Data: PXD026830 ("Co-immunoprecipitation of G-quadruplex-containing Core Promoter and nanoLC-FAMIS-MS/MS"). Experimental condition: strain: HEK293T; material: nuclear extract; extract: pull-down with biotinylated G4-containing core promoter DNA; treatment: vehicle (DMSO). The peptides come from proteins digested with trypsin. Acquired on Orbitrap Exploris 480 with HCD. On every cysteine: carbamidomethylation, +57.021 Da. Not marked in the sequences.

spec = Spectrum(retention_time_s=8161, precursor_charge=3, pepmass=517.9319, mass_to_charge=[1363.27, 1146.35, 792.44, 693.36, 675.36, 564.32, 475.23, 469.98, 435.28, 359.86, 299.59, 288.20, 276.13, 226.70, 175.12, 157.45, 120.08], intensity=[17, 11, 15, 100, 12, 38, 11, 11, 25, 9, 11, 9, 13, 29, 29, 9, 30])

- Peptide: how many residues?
  Number of residues: 13.

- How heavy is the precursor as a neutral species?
  1550.774 Da, obtained as 3 × (m/z − 1.00728).

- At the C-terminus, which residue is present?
  The residue is arginine (R).

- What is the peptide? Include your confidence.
  FQQAVDAVEEFLR (very high)

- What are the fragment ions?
  * 120.08 = imm. F
* 175.12 = y1
* 276.13 = b2
* 288.20 = y2
* 435.28 = y3
* 475.23 = b4
* 564.32 = y4
* 675.36 = y5-18
* 693.36 = y5
* 792.44 = y6

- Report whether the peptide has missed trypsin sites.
  Zero.

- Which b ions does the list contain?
  b2 and b4.